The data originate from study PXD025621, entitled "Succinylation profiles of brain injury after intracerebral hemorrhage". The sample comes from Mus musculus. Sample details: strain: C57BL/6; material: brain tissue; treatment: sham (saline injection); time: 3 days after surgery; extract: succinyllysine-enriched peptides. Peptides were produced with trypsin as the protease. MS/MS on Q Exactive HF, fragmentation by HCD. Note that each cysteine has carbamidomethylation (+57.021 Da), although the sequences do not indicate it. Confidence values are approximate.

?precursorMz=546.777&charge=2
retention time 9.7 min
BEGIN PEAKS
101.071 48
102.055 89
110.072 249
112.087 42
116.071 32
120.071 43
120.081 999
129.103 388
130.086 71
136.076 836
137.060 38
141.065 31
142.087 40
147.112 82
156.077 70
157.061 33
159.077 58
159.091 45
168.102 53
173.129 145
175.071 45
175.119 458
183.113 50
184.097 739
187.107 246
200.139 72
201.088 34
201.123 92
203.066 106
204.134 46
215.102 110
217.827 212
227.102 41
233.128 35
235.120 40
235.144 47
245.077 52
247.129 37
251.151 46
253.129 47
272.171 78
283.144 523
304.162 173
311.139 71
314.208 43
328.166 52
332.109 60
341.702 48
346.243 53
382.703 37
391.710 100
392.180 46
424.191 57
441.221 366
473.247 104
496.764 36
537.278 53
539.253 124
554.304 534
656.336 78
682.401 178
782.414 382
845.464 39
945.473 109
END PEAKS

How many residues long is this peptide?
Residue count: 7.

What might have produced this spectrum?
FYK(succ)LHER
Match confidence: very strong, 99%

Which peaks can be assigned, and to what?
175.119 (y1) | 304.162 (y2) | 441.221 (y3) | 554.304 (y4) | 782.414 (y5) | 391.710 (y5^2+) | 945.473 (y6) | 473.247 (y6^2+) | 311.139 (b2) | 539.253 (b3) | 424.191 (y3-NH3) | 537.278 (y4-NH3) | 382.703 (y5-H2O^2+) | 283.144 (a2) | 251.151 (int. LH) | 392.180 (int. YK(succ)) | 102.055 (E immonium) | 110.072 (H immonium) | 112.087 (R-NH3 immonium) | 120.081 (F immonium) | 136.076 (Y immonium)